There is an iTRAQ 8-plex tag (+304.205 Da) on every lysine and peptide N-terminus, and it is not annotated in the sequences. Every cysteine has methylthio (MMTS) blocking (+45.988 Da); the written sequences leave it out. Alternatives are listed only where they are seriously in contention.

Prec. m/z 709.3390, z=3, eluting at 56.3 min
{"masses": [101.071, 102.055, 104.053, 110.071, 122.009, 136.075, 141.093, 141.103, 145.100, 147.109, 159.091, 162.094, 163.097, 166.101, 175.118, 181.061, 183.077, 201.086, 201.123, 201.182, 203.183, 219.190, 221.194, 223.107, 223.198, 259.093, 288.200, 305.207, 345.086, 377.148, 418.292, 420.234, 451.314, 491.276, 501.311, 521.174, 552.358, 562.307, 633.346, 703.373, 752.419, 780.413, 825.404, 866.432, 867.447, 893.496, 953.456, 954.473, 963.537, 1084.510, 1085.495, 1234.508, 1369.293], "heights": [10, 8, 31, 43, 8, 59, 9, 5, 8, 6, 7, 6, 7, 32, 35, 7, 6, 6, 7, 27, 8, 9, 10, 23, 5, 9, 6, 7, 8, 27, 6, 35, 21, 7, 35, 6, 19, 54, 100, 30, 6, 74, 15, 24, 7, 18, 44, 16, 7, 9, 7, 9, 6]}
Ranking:
* DAAAFLCMSYSDVNLR (confidence 99%)
Modifications: only the fixed ones
Calculated monoisotopic mass: 2124.9949 Da
Precursor mass error: +0.1 ppm
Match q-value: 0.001
Taxon: Trichinella pseudospiralis
Observed mass: 2124.995 Da
Interpreted peaks:
175.118  y1
288.200  y2
501.311  y4
703.373  y6
866.432  y7
953.456  y8
1084.510  y9
420.234  b1
491.276  b2
562.307  b3
633.346  b4
780.413  b5
893.496  b6
752.419  a5
104.053  imm M
136.075  imm Y

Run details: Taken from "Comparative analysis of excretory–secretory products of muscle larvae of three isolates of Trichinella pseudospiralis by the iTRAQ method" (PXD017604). Taxonomy: Trichinella pseudospiralis. Sample conditions: material: excretory-secretory products of muscle larvae; time: muscle larva stage; isolates mixed: USA, Australia, Russia (2 channels each). Enzymatic digestion was performed using trypsin. MS instrument: Q Exactive.